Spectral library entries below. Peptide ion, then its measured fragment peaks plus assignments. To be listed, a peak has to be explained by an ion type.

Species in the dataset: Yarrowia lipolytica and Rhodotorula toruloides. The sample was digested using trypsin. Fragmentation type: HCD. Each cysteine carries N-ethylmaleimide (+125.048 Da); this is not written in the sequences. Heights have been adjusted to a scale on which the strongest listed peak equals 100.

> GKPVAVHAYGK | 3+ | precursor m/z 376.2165
110.070; 7 "Imm-H"
129.101; 100 "y_1-H2O"
130.086; 3 "y_1-NH3"
147.112; 3 "y_1"
168.112; 3 "b_2-H2O"
169.096; 6 "b_2-NH3"
186.123; 14 "b_2"
204.133; 5 "y_2"
268.164; 12 "b_6-NH3^2"
314.512; 6 "y_9^3"
367.197; 7 "y_3"
373.207; 4 "y_7^2"
422.737; 5 "y_8^2"
438.234; 10 "y_4"
471.263; 13 "y_9^2"
575.296; 14 "y_5"
674.364; 7 "y_6"
745.397; 34 "y_7"
844.465; 13 "y_8"
Probability correct: 0.99

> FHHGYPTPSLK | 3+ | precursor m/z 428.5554
110.071; 14 "Imm-H"
120.080; 23 "Imm-F"
129.102; 12 "y_1-H2O"
130.086; 7 "y_1-NH3"
136.075; 30 "Imm-Y"
147.112; 14 "y_1"
167.081; 6 "internal-PS-H2O"
171.112; 15 "internal-PT-CO"
181.097; 4 "internal-PT-H2O"
185.092; 8 "internal-PS"
195.087; 9 "internal-HG"
199.107; 12 "internal-PT"
211.600; 4 "b_3^2"
222.644; 12 "y_4^2"
260.196; 14 "y_2"
275.125; 6 "internal-HH"
280.166; 10 "internal-PSL-H2O"
285.134; 24 "b_2"
298.175; 7 "internal-PSL"
321.643; 16 "b_5^2"
321.694; 31 "y_6^2"
329.218; 3 "y_3-H2O"
347.228; 15 "y_3"
358.150; 15 "internal-HGY"
370.169; 19 "b_6^2"
404.183; 5 "b_3-H2O"
420.693; 8 "b_7^2"
422.193; 11 "b_3"
422.552; 17 "precursor-H2O^3"
426.271; 10 "y_4-H2O"
444.281; 100 "y_4"
479.215; 16 "b_4"
491.260; 12 "y_9-H2O^2"
495.211; 6 "internal-HHGY"
500.267; 4 "y_9^2"
527.317; 6 "y_5-H2O"
545.328; 19 "y_5"
614.283; 22 "a_5"
624.262; 6 "b_5-H2O"
624.371; 16 "y_6-H2O"
642.276; 47 "b_5"
642.383; 41 "y_6"
822.368; 5 "b_7-H2O"
Probability correct: 0.99

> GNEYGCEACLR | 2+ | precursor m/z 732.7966
136.075; 17 "Imm-Y"
155.044; 12 "b_2-NH3"
172.070; 22 "b_2"
284.087; 16 "b_3-NH3"
301.113; 20 "b_3"
716.335; 21 "y_5"
944.398; 23 "y_6"
1001.415; 100 "y_7"
1164.476; 64 "y_8"
Probability correct: 0.99

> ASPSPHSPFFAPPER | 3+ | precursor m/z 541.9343
110.070; 9 "Imm-H"
120.080; 26 "Imm-F"
131.081; 25 "a_2"
159.076; 24 "b_2"
175.118; 9 "y_1"
249.636; 44 "y_4^2"
285.155; 8 "y_5^2"
401.213; 21 "y_3"
480.749; 11 "y_8^2"
489.245; 29 "y_13^3"
498.266; 100 "y_4"
506.236; 11 "internal-PSPHS"
515.258; 13 "y_9-H2O^2"
569.304; 33 "y_5"
592.797; 9 "y_10^2"
641.323; 32 "y_11^2"
716.372; 22 "y_6"
724.361; 17 "y_13-H2O^2"
733.364; 62 "y_13^2"
908.419; 9 "b_9"
960.494; 38 "y_8"
1047.534; 21 "y_9"
Probability correct: 0.99